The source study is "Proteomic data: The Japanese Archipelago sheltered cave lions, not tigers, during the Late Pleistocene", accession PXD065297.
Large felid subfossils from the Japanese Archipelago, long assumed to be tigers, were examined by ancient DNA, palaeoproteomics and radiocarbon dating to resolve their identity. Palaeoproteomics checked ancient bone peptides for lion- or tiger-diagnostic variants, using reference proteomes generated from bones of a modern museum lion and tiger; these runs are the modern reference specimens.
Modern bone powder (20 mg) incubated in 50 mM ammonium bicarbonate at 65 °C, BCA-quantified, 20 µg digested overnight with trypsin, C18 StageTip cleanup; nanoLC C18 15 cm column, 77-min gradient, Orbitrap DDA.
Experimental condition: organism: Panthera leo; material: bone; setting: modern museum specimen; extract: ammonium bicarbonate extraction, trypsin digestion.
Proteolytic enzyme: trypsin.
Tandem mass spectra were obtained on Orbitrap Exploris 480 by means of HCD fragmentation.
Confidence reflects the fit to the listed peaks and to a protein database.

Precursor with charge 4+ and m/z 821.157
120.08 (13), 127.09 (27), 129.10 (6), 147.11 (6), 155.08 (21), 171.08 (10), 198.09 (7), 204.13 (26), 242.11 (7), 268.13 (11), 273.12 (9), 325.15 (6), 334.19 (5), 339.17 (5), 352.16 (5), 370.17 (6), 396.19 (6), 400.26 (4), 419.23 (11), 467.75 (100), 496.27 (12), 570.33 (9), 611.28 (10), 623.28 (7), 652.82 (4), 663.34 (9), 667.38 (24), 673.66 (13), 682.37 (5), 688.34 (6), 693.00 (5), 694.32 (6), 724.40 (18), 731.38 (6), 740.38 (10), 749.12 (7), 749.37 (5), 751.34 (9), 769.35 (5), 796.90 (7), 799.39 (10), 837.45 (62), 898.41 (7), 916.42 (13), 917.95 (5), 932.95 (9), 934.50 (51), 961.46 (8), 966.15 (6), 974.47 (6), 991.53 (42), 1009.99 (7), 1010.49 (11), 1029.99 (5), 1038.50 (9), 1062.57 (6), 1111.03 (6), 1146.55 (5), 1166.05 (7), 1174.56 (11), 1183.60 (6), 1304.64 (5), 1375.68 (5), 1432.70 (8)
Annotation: y1 147.11, y2 204.13, y4 400.26, y6 570.33, y7 667.38, y7^2+ 334.19, y8 724.40, y9 837.45, y9^2+ 419.23, y10 934.50, y10^2+ 467.75, y11 991.53, y11^2+ 496.27, y12 1062.57, y27^2+ 1183.60, b4 273.12, b5 370.17, b8 611.28, b10 769.35, b11 916.42, b19^2+ 799.39, b22^2+ 932.95, b28^2+ 1174.56, y1-18 129.10, b3-18 198.09, b5-18 352.16, b9-18 694.32, b10-18 751.34, b11-18 898.41, b28-17^2+ 1166.05, GP-28 internal 127.09, GP internal 155.08, P(+15.99)G internal 171.08, P(+15.99)GA internal 242.11, GPP(+15.99) internal 268.13, GPP(+15.99)G internal 325.15, AGPP(+15.99) internal 339.17, immonium F 120.08
Likeliest peptide: GSAGPP(+15.99)GATGFP(+15.99)GAAGRVGPP(+15.99)GPSGNAGPP(+15.99)GPP(+15.99)GPVGK
Estimated confidence: long shot
Neutral mass: 3280.599 Da